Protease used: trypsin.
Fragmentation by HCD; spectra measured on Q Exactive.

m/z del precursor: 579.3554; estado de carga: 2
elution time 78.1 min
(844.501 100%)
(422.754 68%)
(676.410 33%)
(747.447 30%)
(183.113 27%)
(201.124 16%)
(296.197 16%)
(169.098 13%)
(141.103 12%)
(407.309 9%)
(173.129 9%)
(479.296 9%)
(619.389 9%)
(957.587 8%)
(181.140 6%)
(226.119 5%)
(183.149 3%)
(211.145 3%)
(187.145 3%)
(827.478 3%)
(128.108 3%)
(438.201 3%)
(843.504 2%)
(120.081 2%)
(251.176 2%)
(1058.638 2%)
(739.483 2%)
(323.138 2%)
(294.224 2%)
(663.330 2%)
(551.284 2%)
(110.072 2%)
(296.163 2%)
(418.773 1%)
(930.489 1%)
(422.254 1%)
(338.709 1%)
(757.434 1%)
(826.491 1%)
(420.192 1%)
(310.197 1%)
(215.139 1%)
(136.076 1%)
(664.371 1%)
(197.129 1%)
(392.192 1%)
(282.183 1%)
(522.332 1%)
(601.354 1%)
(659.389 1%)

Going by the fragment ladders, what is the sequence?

The 2+ precursor at m/z 579.3554 corresponds to a neutral mass of 1156.696 Da.

y series, reading in from the C-terminus, initial value water plus a proton (19.018):
y1 181.140: +162.122 = R(+6.02)
y2 294.224: +113.084 = L/I
y3 407.309: +113.085 = L/I
y4 522.332: +115.023 = D
y5 619.389: +97.057 = P
y6 676.410: +57.021 = G
y7 747.447: +71.037 = A
y8 844.501: +97.054 = P
y9 957.587: +113.086 = L/I
y10 1058.638: +101.051 = T
Difference between MH+ and the last y ion: 99.07 = V

The match is the peptide VTLPAGPDILR[+6.0201]. Its calculated mass is 1156.691 Da. These steps cannot tell L from I.

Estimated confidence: 99%
What each peak is: 181.140 is y1 +R[+6.0201], 294.224 is y2 +L, 407.309 is y3 +I, 522.332 is y4 +D, 619.389 is y5 +P, 310.197 is y5++, 676.410 is y6 +G, 338.709 is y6++, 747.447 is y7 +A, 844.501 is y8 +P, 422.754 is y8++, 957.587 is y9 +L, 479.296 is y9++, 1058.638 is y10 +T, 201.124 is b2 +VT, 659.389 is y6-NH3, 826.491 is y8-H2O, 827.478 is y8-NH3, 183.113 is b2-H2O, 296.197 is b3-H2O, 173.129 is a2, 141.103 is int PA-CO, 169.098 is int PA, 183.149 is int LP-CO, 187.145 is int TL-CO, 197.129 is int TL-H2O, 211.145 is int LP, 215.139 is int TL, 226.119 is int PAG, 282.183 is int LPA, 438.201 is int PAGPD, 551.284 is int PAGPDI